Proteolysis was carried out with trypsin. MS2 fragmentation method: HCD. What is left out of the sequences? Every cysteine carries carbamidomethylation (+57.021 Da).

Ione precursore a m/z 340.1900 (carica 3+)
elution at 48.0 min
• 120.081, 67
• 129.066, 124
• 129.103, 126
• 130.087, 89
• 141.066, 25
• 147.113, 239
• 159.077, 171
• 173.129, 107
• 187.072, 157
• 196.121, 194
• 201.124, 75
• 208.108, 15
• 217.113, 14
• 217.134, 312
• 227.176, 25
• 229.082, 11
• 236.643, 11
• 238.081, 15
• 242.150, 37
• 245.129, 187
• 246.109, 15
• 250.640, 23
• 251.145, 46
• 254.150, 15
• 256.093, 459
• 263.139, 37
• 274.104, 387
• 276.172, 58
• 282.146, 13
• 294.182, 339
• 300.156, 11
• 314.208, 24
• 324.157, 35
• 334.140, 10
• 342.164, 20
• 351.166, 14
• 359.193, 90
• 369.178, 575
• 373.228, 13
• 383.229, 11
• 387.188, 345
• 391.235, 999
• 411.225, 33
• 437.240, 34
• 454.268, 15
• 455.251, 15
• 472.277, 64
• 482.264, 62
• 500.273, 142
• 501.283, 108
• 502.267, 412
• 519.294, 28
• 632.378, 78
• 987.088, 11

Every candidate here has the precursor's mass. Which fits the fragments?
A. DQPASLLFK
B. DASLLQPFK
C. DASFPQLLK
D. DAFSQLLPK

It's B: DASLLQPFK. The b and y ions that match come to 2 for A, 10 for B, 4 for C and 3 for D.

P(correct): 99%
Explained peaks: 120.081 -> immonium F; 129.103 -> y(1)-18; 130.087 -> y(1)-17; 147.113 -> y(1); 159.077 -> a(2); 173.129 -> int SL-28; 187.072 -> b(2); 196.121 -> y(3)^2+; 201.124 -> int SL; 217.134 -> int PF-28; 227.176 -> int LL; 242.150 -> int LQ; 245.129 -> int PF; 246.109 -> a(3); 256.093 -> b(3)-18; 274.104 -> b(3); 276.172 -> y(2)-18; 294.182 -> y(2); 314.208 -> int SLL; 359.193 -> a(4); 369.178 -> b(4)-18; 387.188 -> b(4); 391.235 -> y(3); 472.277 -> a(5); 482.264 -> b(5)-18; 500.273 -> b(5); 501.283 -> y(4)-18; 502.267 -> y(4)-17; 519.294 -> y(4); 632.378 -> y(5)